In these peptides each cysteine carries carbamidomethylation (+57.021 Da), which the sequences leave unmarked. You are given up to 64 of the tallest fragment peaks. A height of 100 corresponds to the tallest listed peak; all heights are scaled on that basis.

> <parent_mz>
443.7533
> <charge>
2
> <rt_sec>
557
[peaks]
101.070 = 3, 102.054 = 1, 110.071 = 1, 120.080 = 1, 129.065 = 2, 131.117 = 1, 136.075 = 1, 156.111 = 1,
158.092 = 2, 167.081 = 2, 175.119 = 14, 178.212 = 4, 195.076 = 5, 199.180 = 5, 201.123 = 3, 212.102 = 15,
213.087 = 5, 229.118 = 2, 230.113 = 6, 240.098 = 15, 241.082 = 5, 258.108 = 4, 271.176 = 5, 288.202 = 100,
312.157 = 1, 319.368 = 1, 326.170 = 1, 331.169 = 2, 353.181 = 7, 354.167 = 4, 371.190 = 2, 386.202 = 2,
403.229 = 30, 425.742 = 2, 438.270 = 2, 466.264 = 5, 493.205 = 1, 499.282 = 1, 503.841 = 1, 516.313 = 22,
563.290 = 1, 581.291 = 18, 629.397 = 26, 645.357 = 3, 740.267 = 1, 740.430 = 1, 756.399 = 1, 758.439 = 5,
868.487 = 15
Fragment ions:
175.119: y1 +R
288.202: y2 +I
403.229: y3 +D
516.313: y4 +I
629.397: y5 +L
758.439: y6 +E
258.108: b2 +QE
371.190: b3 +L
158.092: y1-NH3
271.176: y2-NH3
386.202: y3-NH3
499.282: y4-NH3
740.430: y6-H2O
240.098: b2-H2O
241.082: b2-NH3
353.181: b3-H2O
354.167: b3-NH3
466.264: b4-H2O
581.291: b5-H2O
101.070: a1
230.113: a2
201.123: int ID-CO
229.118: int ID
102.054: immonium E
Call: QELIDIR, possible; else QELIDLR, possible; else QELLDIR, unlikely

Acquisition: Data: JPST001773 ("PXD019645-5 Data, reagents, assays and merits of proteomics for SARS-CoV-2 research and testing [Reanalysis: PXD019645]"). Peptides were generated by digestion with trypsin. Instrument of acquisition: Orbitrap Fusion Lumos.